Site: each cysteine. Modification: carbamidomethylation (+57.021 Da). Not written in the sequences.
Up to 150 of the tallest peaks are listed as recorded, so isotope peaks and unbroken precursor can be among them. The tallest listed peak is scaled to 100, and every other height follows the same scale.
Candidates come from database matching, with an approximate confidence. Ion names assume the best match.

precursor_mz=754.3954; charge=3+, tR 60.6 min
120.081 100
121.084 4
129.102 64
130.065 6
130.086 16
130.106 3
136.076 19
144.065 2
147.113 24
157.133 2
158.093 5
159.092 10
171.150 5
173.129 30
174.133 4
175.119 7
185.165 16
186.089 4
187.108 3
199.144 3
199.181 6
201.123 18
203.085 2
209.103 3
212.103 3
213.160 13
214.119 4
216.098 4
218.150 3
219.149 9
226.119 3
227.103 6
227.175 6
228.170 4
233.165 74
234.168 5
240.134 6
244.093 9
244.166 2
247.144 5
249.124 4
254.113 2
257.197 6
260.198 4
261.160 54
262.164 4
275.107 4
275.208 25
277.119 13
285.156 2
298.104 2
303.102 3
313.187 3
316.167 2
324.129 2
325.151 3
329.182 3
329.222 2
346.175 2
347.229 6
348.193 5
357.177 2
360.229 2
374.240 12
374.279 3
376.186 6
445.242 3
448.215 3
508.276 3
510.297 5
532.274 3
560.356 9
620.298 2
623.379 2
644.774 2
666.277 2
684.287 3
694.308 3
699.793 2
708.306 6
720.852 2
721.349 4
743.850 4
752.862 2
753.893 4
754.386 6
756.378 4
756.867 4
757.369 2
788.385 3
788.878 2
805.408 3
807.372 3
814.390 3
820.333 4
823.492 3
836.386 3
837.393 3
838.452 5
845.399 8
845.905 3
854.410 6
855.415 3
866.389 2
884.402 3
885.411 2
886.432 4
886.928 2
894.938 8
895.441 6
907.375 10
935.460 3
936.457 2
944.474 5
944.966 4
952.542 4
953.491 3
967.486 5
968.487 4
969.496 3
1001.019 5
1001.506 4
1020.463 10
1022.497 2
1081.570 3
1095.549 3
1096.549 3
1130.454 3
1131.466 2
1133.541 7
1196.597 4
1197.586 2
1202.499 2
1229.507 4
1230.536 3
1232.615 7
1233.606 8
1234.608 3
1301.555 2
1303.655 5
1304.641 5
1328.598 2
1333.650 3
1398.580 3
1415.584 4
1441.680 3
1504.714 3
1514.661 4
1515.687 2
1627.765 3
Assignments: F immonium (120.081) | F immonium isotope (121.084) | y1-H2O (129.102) | y1-NH3 (130.086) | y1-H2O isotope (130.106) | Y immonium (136.076) | y1 (147.113) | internal NA-CO (158.093) | W immonium (159.092) | internal VV-CO (171.150) | internal LV-CO (185.165) | internal NA (186.089) | internal VV (199.144) | internal LL-CO (199.181) | internal LV (213.160) | internal VN (214.119) | internal LL (227.175) | internal VK (228.170) | a2 (233.165) | a2 isotope (234.168) | y2-H2O (257.197) | b2 (261.160) | b2 isotope (262.164) | y2 (275.208) | internal VNA (285.156) | internal VVN (313.187) | b3 (374.240) | y3 (374.279) | y4 (560.356) | y12-H2O 2+ (743.850) | y13 2+ (788.385) | y6 (838.452) | y14 2+ (845.399) | y14 2+ isotope (845.905) | y15-NH3 2+ (886.432) | y15-NH3 2+ isotope (886.928) | y15 2+ (894.938) | y15 2+ isotope (895.441) | y7-H2O (935.460) | y7-H2O isotope (936.457) | y16 2+ (944.474) | y17 2+ (1001.019) | y8 (1081.570) | y9 (1196.597) | y10 (1333.650) | y12 (1504.714)
Possible peptides:
#1 FLLVVNAGNHDKDYDWVKK | 99%
Chemical formula: C105H157N27O29 | Theoretical neutral mass: 2260.1641 Da | Share of listed intensity explained: 57% | Cleavages seen: 14 of 18 | From protein: aminomethyltransferase (gcvT, Q73M82) | Species: Treponema denticola | Precursor neutral mass: 2260.164 Da | Residues whose order the peaks leave open: F1-L2, G8-N9, K12-D13, Y14-D15

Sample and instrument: The sample originates from Treponema denticola ATCC 35405. Proteins were digested with trypsin. Measurements were performed with Q Exactive as the instrument.